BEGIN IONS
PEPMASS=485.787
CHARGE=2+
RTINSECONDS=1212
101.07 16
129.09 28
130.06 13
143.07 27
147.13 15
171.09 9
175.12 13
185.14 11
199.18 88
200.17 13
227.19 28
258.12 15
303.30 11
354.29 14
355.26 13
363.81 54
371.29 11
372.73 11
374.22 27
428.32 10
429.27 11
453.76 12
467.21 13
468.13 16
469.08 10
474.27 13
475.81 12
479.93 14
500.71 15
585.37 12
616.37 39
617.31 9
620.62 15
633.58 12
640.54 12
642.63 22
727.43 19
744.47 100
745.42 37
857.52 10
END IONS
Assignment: LIQELAQR - very high, 99%
Formula: C42H75N13O13; Share of listed intensity explained: 58%; Bond coverage: 6 of 7; Taxon: Ruminiclostridium cellulolyticum; Residues the ladder does not order: E4-L5
Marked peaks:
175.12 → y1
303.30 → y2
374.22 → y3
616.37 → y5
744.47 → y6
372.73 → y6^2+
857.52 → y7
429.27 → y7^2+
227.19 → b2
355.26 → b3
727.43 → y6-NH3
363.81 → y6-H2O^2+
467.21 → b4-NH3
199.18 → a2
617.31 → y5 isotope
745.42 → y6 isotope

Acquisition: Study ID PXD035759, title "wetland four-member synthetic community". Recorded for this sample: organism: Ruminiclostridium cellulolyticum + Desulfovibrio vulgaris + Methanospirillum hungatei + Methanosaeta concilii; strain: H10 + Hildenborough + JF-1 + GP6; material: cells (quad-culture cell pellet); medium: modified VM medium with 10 g/L cellulose. Digestion: trypsin. How were the spectra acquired? On LTQ Orbitrap Elite, using HCD. MS2 resolution: low (0.5 m/z tolerance).